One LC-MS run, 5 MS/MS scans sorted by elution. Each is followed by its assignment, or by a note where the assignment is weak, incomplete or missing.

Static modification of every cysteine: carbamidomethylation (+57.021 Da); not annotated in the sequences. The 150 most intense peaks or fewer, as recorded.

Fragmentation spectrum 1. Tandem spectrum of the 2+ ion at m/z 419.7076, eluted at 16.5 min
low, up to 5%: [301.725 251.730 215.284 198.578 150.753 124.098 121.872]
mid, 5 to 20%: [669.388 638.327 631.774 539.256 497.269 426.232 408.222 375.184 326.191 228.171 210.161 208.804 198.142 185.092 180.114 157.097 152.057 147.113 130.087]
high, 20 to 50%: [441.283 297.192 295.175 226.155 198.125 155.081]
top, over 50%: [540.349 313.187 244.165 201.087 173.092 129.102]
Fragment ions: 129.102 [y1-H2O], 130.087 [y1-NH3], 147.113 [y1], 173.092 [a2], 201.087 [b2], 226.155 [y2-H2O], 228.171 [internal-VK], 244.165 [y2], 313.187 [y3-H3PO4], 375.184 [y6-H2O++], 441.283 [y4-H3PO4], 497.269 [b5-H3PO4], 539.256 [y4], 540.349 [y5-H3PO4], 638.327 [y5], 669.388 [y6-H3PO4]
Peptide: AEVKS(ph)PK
Reliability: 99%
Taxon: Mus musculus

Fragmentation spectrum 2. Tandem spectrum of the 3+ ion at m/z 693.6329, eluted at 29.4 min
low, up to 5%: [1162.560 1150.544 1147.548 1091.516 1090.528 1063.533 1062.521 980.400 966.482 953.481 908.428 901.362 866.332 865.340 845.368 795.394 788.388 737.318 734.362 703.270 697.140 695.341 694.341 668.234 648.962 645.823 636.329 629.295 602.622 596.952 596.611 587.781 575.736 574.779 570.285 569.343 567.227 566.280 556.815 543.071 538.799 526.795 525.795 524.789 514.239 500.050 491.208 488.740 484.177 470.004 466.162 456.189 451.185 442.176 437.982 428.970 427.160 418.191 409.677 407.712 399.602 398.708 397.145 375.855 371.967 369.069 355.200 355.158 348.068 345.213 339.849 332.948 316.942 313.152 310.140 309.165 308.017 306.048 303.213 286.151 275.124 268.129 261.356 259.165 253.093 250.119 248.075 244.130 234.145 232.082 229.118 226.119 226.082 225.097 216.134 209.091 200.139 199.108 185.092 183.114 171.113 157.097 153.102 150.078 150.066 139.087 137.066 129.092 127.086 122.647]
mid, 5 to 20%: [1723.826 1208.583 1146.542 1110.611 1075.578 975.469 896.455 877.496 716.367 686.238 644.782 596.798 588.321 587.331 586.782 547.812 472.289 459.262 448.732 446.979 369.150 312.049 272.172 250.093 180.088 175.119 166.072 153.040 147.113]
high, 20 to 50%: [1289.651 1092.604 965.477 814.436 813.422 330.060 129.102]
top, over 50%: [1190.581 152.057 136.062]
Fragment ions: 175.119 [y1], 286.151 [y2-NH3], 369.150 [a4], 397.145 [b4], 442.176 [b9-H2O++], 448.732 [y8-H3PO4++], 451.185 [b9++], 459.262 [y4], 466.162 [b5-H2O], 484.177 [b5], 587.331 [y5], 668.234 [b7-H2O], 686.238 [b7], 716.367 [y6], 813.422 [y7], 896.455 [y8-H3PO4], 901.362 [b9], 980.400 [b10-H2O]
Peptide: GSDHSSDKSPST(ph)PEQGVQR
Reliability: 95%
Taxon: Mus musculus

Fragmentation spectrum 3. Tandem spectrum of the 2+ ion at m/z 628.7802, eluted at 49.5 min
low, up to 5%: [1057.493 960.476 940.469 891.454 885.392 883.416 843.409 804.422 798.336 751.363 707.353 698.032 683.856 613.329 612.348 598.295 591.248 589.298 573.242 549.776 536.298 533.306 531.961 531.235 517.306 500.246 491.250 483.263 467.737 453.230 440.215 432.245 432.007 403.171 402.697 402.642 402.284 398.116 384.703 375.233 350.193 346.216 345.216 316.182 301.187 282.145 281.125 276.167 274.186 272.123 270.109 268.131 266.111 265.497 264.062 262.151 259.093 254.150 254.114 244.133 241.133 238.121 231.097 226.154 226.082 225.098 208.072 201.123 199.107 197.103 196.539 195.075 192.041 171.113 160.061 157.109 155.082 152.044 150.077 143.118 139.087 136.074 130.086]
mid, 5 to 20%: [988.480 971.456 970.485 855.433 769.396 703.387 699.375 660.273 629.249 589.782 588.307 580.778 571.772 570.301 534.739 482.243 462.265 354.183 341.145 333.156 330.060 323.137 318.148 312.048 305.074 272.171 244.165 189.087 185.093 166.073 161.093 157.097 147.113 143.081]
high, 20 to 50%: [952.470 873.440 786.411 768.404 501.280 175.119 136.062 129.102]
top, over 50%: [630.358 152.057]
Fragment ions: 157.109 [y1-H2O], 161.093 [a2], 175.119 [y1], 189.087 [b2], 254.114 [internal-SPS-H2O], 262.151 [y2], 268.131 [b3-H2O], 272.123 [internal-SPS], 350.193 [y7-H3PO4++], 375.233 [y3], 462.265 [y4], 533.306 [y5], 534.739 [y10++], 612.348 [y6-H2O], 613.329 [y6-NH3], 699.375 [y7-H3PO4], 786.411 [y8-H3PO4], 873.440 [y9-H3PO4]
Peptide: TSPSSS(ph)PASLSR
Reliability: 98%
Taxon: Mus musculus

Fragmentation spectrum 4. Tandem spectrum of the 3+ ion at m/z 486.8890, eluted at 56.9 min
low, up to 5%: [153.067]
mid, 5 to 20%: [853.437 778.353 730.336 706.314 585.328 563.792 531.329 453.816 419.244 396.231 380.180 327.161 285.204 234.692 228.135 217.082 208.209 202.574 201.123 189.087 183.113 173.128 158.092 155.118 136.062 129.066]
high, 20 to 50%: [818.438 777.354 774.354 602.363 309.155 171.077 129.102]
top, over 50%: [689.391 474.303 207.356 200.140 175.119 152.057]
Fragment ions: 158.092 [y1-NH3], 175.119 [y1], 189.087 [a2], 217.082 [b2], 474.303 [y4], 602.363 [y5], 689.391 [y6], 818.438 [y7]
Peptide: TDES(ph)KESQSLVR
Reliability: 95%
Taxon: Mus musculus

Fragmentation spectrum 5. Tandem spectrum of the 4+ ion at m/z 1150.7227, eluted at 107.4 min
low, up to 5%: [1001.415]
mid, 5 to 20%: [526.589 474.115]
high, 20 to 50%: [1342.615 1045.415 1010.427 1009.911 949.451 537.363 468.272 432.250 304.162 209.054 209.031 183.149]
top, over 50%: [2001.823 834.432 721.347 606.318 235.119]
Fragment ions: 235.119 [b2], 304.162 [y2], 432.250 [y3], 606.318 [y5], 721.347 [y6], 834.432 [y7], 949.451 [y8], 1001.415 [b19-NH3++], 1009.911 [b19++], 1045.415 [b9-H2O], 1342.615 [y11], 2001.823 [b19-NH3]
Peptide: HPINDENQDGVMHSDGTGNLEEEQES(ph)EGETYEDIDSSKER
Reliability: 40%
Alternatives: HPINDENQDGVMHS(ph)DGTGNLEEEQESEGETYEDIDSSKER, probability 10%; HPINDENQDGVMHSDGT(ph)GNLEEEQESEGETYEDIDSSKER, probability 5%

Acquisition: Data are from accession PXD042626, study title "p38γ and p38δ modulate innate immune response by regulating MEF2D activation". Organism of origin: Mus musculus. Peritoneal macrophage lysate (0.5 mg) reduced with TCEP, alkylated with chloroacetamide, trypsin digested; TiO2 phosphopeptide enrichment, HLB desalting; nano reversed-phase LC 240-min gradient, Q Exactive, top-12 data-dependent HCD; PEAKS search. Peptides were generated by digestion with trypsin. Measurements were performed with Q Exactive HF as the instrument.